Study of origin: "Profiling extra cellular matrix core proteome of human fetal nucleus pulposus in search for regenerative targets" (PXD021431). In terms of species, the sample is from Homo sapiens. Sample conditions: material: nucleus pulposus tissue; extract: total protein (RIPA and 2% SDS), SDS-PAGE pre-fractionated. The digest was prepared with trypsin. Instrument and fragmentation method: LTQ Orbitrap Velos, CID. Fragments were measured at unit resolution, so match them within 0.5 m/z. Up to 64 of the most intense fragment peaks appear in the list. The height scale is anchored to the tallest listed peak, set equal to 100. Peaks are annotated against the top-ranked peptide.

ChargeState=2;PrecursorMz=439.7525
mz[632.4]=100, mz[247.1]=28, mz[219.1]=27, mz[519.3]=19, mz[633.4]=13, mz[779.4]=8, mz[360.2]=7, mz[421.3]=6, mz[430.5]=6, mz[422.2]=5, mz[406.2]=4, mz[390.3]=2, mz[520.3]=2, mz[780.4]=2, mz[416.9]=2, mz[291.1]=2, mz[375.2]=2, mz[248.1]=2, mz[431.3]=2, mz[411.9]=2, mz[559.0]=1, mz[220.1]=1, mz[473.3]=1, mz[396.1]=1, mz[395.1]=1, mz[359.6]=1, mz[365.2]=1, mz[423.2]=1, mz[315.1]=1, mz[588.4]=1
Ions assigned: y6 632.4; b2 247.1; a2 219.1; y5 519.3; y6 M+1 633.4; y7 779.4; b3 360.2; y4 406.2; y7++ 390.3; y5 M+1 520.3; y7 M+1 780.4; b5 588.4
Peptide call: VFLIDGSK [99%]
Molecular formula: C41H67N9O12 | Calculated mass: 877.4909 Da | Share of listed intensity explained: 85% | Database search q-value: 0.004 | Protein match: Matrilin-1 (MATN1, P21941) | Protein positions: 277-284 | Protein's organism: Homo sapiens | Precursor neutral mass: 877.490 Da | Cleavage: one end was not made by the enzyme